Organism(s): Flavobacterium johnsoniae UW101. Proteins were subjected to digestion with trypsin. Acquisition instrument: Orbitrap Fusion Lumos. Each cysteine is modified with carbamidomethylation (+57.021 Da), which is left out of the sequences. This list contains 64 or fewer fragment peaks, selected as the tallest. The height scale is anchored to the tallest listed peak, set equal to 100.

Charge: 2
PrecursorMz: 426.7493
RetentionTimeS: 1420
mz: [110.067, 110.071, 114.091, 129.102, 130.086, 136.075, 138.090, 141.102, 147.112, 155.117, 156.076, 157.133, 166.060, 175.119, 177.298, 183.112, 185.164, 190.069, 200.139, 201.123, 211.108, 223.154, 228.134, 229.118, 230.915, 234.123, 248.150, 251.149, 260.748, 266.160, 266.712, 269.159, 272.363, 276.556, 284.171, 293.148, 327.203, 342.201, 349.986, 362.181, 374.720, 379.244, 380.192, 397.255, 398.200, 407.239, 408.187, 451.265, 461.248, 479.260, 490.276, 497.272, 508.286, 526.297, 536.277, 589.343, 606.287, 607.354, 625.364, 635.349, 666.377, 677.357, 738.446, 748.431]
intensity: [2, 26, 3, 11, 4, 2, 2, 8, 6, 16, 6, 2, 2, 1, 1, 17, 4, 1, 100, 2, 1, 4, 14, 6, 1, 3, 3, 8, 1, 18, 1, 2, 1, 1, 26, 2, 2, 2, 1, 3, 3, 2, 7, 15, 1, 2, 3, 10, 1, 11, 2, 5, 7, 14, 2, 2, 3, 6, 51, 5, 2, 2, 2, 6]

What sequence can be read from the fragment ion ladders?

Precursor record: m/z 426.7493 | charge 2+ | neutral mass 851.484 Da.

For the y series, read from the C-terminus and start from water plus a proton (19.018):
y1 147.112: +128.094 = K
y2 284.171: +137.059 = H
y3 397.255: +113.084 = L/I
y4 526.297: +129.042 = E
y5 625.364: +99.067 = V
y6 738.446: +113.082 = L/I
Interval from the last y ion to the full peptide (MH+): 114.05 = N

b fragments, read from the N-terminus, starting with one proton (1.007):
b2 228.134: +227.127 = a gap that fits A + R, or L/I + N, or Q + V (order open)
b3 327.203: +99.069 = V

Answer: the peptide is NIVELHK, with calculated mass 851.487 Da. Telling L from I takes more than these masses.

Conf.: 99%
Ions assigned: 200.139 (a2) | 625.364 (y5) | 110.071 (immonium H) | 284.171 (y2) | 266.160 (y2-H2O) | 397.255 (y3) | 228.134 (b2) | 526.297 (y4) | 129.102 (y1-H2O) | 479.260 (int(VELH)) | 251.149 (int(LH)) | 380.192 (int(ELH)) | 508.286 (y4-H2O) | 147.112 (y1) | 607.354 (y5-H2O) | 229.118 (int(VE)) | 223.154 (int(LH-CO)) | 130.086 (y1-NH3) | 362.181 (int(ELH-H2O)) | 201.123 (int(VE-CO)) | 379.244 (y3-H2O) | 738.446 (y6) | 327.203 (b3) | 342.201 (int(IVE)) | 211.108 (b2-NH3)